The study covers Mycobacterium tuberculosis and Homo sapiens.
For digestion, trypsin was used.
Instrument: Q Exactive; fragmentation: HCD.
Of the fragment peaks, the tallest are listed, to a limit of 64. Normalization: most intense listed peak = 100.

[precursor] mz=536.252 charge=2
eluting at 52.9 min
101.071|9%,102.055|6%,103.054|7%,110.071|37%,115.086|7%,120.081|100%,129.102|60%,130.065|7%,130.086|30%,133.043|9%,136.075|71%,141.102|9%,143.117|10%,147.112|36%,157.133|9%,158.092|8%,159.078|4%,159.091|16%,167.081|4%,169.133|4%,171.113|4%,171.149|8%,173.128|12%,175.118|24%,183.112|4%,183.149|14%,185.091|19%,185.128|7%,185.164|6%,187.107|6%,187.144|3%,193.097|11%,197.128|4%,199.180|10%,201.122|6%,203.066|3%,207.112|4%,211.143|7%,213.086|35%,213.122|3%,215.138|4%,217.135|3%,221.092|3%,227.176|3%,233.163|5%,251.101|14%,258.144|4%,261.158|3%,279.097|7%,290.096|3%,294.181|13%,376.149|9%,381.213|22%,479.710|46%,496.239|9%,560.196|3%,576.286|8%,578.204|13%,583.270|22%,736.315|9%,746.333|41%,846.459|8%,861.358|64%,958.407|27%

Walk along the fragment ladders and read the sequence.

The precursor m/z of 536.252 at charge 2+ translates to a neutral mass of 1070.489 Da.

y ladder, starting at 19.018 for water plus a proton, read from the C-terminus:
y1 147.112: +128.094 = K
y2 294.181: +147.069 = F
y3 381.213: +87.032 = S
y4 496.239: +115.026 = D
y5 583.270: +87.031 = S
y6 746.333: +163.063 = Y
y7 861.358: +115.025 = D
y8 958.407: +97.049 = P
Remainder from the last y ion to MH+: 113.09 = L/I

With a calculated mass of 1070.492 Da, IPDYSDSFK is the matched peptide. The ladders do not distinguish L from I.

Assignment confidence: 0.99
What each peak is: 120.081 (imm. F), 129.102 (y1-H2O), 130.086 (y1-NH3), 136.075 (imm. Y), 147.112 (y1), 183.149 (a2), 185.091 (internal PD-CO), 203.066 (internal SD), 211.143 (b2), 213.086 (internal PD), 251.101 (internal YS), 279.097 (internal DY), 290.096 (internal SDS), 294.181 (y2), 376.149 (internal PDY), 381.213 (y3), 479.710 (y8 2+), 496.239 (y4), 578.204 (internal PDYSD), 583.270 (y5), 746.333 (y6), 861.358 (y7), 958.407 (y8)